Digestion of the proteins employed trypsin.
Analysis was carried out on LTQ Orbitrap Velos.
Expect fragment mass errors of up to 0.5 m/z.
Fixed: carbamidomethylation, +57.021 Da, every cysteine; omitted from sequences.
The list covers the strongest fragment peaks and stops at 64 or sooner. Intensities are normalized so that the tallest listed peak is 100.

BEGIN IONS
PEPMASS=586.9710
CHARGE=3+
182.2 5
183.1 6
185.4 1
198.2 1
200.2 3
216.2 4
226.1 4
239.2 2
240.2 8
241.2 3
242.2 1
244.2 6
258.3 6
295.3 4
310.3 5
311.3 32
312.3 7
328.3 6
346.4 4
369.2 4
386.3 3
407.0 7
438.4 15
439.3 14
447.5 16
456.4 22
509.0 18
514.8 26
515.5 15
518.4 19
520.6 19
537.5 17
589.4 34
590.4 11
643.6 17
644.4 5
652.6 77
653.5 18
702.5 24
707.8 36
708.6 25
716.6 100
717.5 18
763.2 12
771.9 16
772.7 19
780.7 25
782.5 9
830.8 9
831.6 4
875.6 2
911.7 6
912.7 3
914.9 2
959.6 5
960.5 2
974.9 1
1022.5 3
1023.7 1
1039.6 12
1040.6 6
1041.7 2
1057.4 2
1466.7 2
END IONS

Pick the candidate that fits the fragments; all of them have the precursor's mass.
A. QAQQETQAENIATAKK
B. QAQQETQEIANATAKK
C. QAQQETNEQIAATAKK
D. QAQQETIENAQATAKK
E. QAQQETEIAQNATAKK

Candidate C: QAQQETNEQIAATAKK. Number of matched b and y ions: 10 for A, 10 for B, 16 for C, 13 for D and 11 for E.

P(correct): 0.99
Annotation: 716.6 is y13++ | 652.6 is y12++ | 707.8 is b13++ | 589.4 is y6+ | 311.3 is b3-NH3+ | 780.7 is y14++ | 702.5 is y7+ | 456.4 is b4+ | 520.6 is b9-H2O++ | 518.4 is y5+ | 643.6 is y12-H2O++ | 537.5 is y10++ | 771.9 is y14-H2O++ or y14-NH3++ | 447.5 is y4+ | 438.4 is b4-H2O+ | 1039.6 is b9-H2O+ | 590.4 is y6+ isotope | 782.5 is b7-H2O+ | 830.8 is y8+ | 407.0 is y8-H2O++ | 258.3 is y2-NH3+ | 1040.6 is b9-H2O+ isotope | 183.1 is b2-NH3+ | 310.3 is b3-H2O+ | 959.6 is y9+ | 182.2 is b2-H2O+ | 831.6 is y8+ isotope | 346.4 is y3+ | 295.3 is y6++ | 200.2 is b2+ | 960.5 is y9+ isotope | 1466.7 is b14-H2O+ | 1057.4 is b9+